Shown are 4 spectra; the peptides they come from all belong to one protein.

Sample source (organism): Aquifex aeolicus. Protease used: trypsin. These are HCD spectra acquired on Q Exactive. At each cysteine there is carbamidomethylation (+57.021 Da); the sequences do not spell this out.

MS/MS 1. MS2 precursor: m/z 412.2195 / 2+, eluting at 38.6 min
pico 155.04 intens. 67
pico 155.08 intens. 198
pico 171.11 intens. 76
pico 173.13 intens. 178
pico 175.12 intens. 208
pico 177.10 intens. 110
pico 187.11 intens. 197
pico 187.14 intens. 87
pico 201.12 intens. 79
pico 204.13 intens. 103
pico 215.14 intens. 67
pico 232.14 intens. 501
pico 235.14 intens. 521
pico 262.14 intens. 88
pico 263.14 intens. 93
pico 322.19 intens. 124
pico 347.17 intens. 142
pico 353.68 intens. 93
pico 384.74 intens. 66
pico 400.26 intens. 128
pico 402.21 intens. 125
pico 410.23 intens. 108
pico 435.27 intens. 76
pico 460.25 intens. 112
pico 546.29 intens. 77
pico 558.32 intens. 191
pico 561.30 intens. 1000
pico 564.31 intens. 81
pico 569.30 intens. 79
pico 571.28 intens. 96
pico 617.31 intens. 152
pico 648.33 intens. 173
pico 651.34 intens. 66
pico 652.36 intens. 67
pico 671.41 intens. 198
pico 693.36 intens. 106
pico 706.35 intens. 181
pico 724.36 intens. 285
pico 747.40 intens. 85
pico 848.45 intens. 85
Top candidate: VYTIDGR (almost certain, 99%)
Peak labels:
pico 155.04 intens. 67 [n/a]
pico 155.08 intens. 198 [n/a]
pico 171.11 intens. 76 [n/a]
pico 173.13 intens. 178 [n/a]
pico 175.12 intens. 208 [y(1)]
pico 177.10 intens. 110 [n/a]
pico 187.11 intens. 197 [n/a]
pico 187.14 intens. 87 [int TI-CO]
pico 201.12 intens. 79 [n/a]
pico 204.13 intens. 103 [n/a]
pico 215.14 intens. 67 [int TI]
pico 232.14 intens. 501 [y(2)]
pico 235.14 intens. 521 [a(2)]
pico 262.14 intens. 88 [n/a]
pico 263.14 intens. 93 [b(2)]
pico 322.19 intens. 124 [n/a]
pico 347.17 intens. 142 [y(3)]
pico 353.68 intens. 93 [y(6)-H2O^2+]
pico 384.74 intens. 66 [n/a]
pico 400.26 intens. 128 [n/a]
pico 402.21 intens. 125 [n/a]
pico 410.23 intens. 108 [n/a]
pico 435.27 intens. 76 [n/a]
pico 460.25 intens. 112 [y(4)]
pico 546.29 intens. 77 [n/a]
pico 558.32 intens. 191 [n/a]
pico 561.30 intens. 1000 [y(5)]
pico 564.31 intens. 81 [n/a]
pico 569.30 intens. 79 [n/a]
pico 571.28 intens. 96 [n/a]
pico 617.31 intens. 152 [n/a]
pico 648.33 intens. 173 [n/a]
pico 651.34 intens. 66 [n/a]
pico 652.36 intens. 67 [n/a]
pico 671.41 intens. 198 [n/a]
pico 693.36 intens. 106 [n/a]
pico 706.35 intens. 181 [y(6)-H2O]
pico 724.36 intens. 285 [y(6)]
pico 747.40 intens. 85 [n/a]
pico 848.45 intens. 85 [n/a]

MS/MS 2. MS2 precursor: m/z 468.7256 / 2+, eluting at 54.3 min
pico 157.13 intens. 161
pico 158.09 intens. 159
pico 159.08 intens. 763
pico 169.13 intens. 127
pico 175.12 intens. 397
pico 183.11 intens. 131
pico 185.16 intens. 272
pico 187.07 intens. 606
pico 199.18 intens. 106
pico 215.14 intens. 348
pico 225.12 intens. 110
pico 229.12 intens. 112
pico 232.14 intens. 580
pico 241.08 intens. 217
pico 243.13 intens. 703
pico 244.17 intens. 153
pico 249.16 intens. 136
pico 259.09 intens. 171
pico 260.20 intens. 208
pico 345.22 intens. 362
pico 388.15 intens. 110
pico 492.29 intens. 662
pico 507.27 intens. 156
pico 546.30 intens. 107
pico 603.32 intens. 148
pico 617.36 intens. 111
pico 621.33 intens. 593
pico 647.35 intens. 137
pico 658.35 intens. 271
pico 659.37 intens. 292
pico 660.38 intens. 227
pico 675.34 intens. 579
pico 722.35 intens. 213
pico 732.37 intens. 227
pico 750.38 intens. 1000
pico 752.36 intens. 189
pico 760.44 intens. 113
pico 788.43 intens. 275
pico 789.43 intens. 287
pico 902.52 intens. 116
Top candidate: GEEEFLGR (almost certain, 99%)
Peak labels:
pico 157.13 intens. 161 [n/a]
pico 158.09 intens. 159 [y(1)-NH3]
pico 159.08 intens. 763 [a(2)]
pico 169.13 intens. 127 [n/a]
pico 175.12 intens. 397 [y(1)]
pico 183.11 intens. 131 [n/a]
pico 185.16 intens. 272 [n/a]
pico 187.07 intens. 606 [b(2)]
pico 199.18 intens. 106 [n/a]
pico 215.14 intens. 348 [n/a]
pico 225.12 intens. 110 [n/a]
pico 229.12 intens. 112 [n/a]
pico 232.14 intens. 580 [y(2)]
pico 241.08 intens. 217 [int EE-H2O]
pico 243.13 intens. 703 [n/a]
pico 244.17 intens. 153 [n/a]
pico 249.16 intens. 136 [n/a]
pico 259.09 intens. 171 [int EE]
pico 260.20 intens. 208 [n/a]
pico 345.22 intens. 362 [y(3)]
pico 388.15 intens. 110 [n/a]
pico 492.29 intens. 662 [y(4)]
pico 507.27 intens. 156 [n/a]
pico 546.30 intens. 107 [n/a]
pico 603.32 intens. 148 [y(5)-H2O]
pico 617.36 intens. 111 [n/a]
pico 621.33 intens. 593 [y(5)]
pico 647.35 intens. 137 [n/a]
pico 658.35 intens. 271 [n/a]
pico 659.37 intens. 292 [n/a]
pico 660.38 intens. 227 [n/a]
pico 675.34 intens. 579 [n/a]
pico 722.35 intens. 213 [n/a]
pico 732.37 intens. 227 [y(6)-H2O]
pico 750.38 intens. 1000 [y(6)]
pico 752.36 intens. 189 [n/a]
pico 760.44 intens. 113 [n/a]
pico 788.43 intens. 275 [n/a]
pico 789.43 intens. 287 [n/a]
pico 902.52 intens. 116 [n/a]

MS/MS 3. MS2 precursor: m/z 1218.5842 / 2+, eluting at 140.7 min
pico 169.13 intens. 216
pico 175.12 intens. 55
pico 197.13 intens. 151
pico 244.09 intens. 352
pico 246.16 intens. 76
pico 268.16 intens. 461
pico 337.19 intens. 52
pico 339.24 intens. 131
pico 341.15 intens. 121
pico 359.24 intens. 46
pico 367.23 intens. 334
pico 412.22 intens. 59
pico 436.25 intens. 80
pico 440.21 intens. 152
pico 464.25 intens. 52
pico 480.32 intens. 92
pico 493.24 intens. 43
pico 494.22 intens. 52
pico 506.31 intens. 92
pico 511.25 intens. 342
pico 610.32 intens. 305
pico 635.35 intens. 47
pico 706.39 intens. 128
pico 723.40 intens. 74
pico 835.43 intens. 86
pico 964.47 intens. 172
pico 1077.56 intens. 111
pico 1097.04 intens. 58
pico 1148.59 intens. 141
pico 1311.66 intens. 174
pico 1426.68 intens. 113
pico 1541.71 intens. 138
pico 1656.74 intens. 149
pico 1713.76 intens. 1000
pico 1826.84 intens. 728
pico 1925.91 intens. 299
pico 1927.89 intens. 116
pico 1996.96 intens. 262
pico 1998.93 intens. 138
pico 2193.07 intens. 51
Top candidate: DQPVAVIGDDDYAIEEAEFIAR (almost certain, 99%)
Peak labels:
pico 169.13 intens. 216 [int PV-CO]
pico 175.12 intens. 55 [y(1)]
pico 197.13 intens. 151 [int PV]
pico 244.09 intens. 352 [b(2)]
pico 246.16 intens. 76 [y(2)]
pico 268.16 intens. 461 [int PVA]
pico 337.19 intens. 52 [n/a]
pico 339.24 intens. 131 [n/a]
pico 341.15 intens. 121 [b(3)]
pico 359.24 intens. 46 [y(3)]
pico 367.23 intens. 334 [int PVAV]
pico 412.22 intens. 59 [a(4)]
pico 436.25 intens. 80 [n/a]
pico 440.21 intens. 152 [b(4)]
pico 464.25 intens. 52 [n/a]
pico 480.32 intens. 92 [int PVAVI]
pico 493.24 intens. 43 [b(5)-H2O]
pico 494.22 intens. 52 [b(5)-NH3]
pico 506.31 intens. 92 [y(4)]
pico 511.25 intens. 342 [b(5)]
pico 610.32 intens. 305 [b(6)]
pico 635.35 intens. 47 [y(5)]
pico 706.39 intens. 128 [y(6)]
pico 723.40 intens. 74 [b(7)]
pico 835.43 intens. 86 [y(7)]
pico 964.47 intens. 172 [y(8)]
pico 1077.56 intens. 111 [y(9)]
pico 1097.04 intens. 58 [y(20)^2+]
pico 1148.59 intens. 141 [y(10)]
pico 1311.66 intens. 174 [y(11)]
pico 1426.68 intens. 113 [y(12)]
pico 1541.71 intens. 138 [y(13)]
pico 1656.74 intens. 149 [y(14)]
pico 1713.76 intens. 1000 [y(15)]
pico 1826.84 intens. 728 [y(16)]
pico 1925.91 intens. 299 [y(17)]
pico 1927.89 intens. 116 [n/a]
pico 1996.96 intens. 262 [y(18)]
pico 1998.93 intens. 138 [n/a]
pico 2193.07 intens. 51 [y(20)]

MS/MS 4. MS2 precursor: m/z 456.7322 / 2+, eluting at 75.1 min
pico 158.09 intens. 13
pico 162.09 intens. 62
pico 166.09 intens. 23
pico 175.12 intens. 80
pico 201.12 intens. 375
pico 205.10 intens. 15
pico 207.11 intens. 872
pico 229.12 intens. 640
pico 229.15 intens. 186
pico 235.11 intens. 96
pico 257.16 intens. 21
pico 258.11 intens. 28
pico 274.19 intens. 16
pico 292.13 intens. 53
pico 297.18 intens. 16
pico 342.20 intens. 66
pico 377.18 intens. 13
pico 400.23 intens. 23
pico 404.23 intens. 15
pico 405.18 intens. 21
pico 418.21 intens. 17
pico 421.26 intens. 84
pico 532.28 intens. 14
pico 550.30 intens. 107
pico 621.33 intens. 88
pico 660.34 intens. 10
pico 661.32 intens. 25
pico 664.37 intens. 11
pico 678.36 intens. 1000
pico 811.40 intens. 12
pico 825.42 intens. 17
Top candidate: SFGAEFVR (almost certain, 99%)
Peak labels:
pico 158.09 intens. 13 [y(1)-NH3]
pico 162.09 intens. 62 [n/a]
pico 166.09 intens. 23 [n/a]
pico 175.12 intens. 80 [y(1)]
pico 201.12 intens. 375 [n/a]
pico 205.10 intens. 15 [int FG]
pico 207.11 intens. 872 [a(2)]
pico 229.12 intens. 640 [n/a]
pico 229.15 intens. 186 [n/a]
pico 235.11 intens. 96 [b(2)]
pico 257.16 intens. 21 [y(2)-NH3]
pico 258.11 intens. 28 [int GAE]
pico 274.19 intens. 16 [y(2)]
pico 292.13 intens. 53 [b(3)]
pico 297.18 intens. 16 [n/a]
pico 342.20 intens. 66 [n/a]
pico 377.18 intens. 13 [n/a]
pico 400.23 intens. 23 [n/a]
pico 404.23 intens. 15 [y(3)-NH3]
pico 405.18 intens. 21 [n/a]
pico 418.21 intens. 17 [n/a]
pico 421.26 intens. 84 [y(3)]
pico 532.28 intens. 14 [y(4)-H2O]
pico 550.30 intens. 107 [y(4)]
pico 621.33 intens. 88 [y(5)]
pico 660.34 intens. 10 [y(6)-H2O]
pico 661.32 intens. 25 [y(6)-NH3]
pico 664.37 intens. 11 [n/a]
pico 678.36 intens. 1000 [y(6)]
pico 811.40 intens. 12 [n/a]
pico 825.42 intens. 17 [y(7)]

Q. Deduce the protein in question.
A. Thioredoxin reductase (trxB, O66790).

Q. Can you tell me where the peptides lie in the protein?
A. SFGAEFVR (81-88), VYTIDGR (103-109), GEEEFLGR (131-138), DQPVAVIGDDDYAIEEAEFIAR (153-174).

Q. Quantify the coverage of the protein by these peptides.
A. The peptides cover 45 of the 323 residues, i.e. 14%.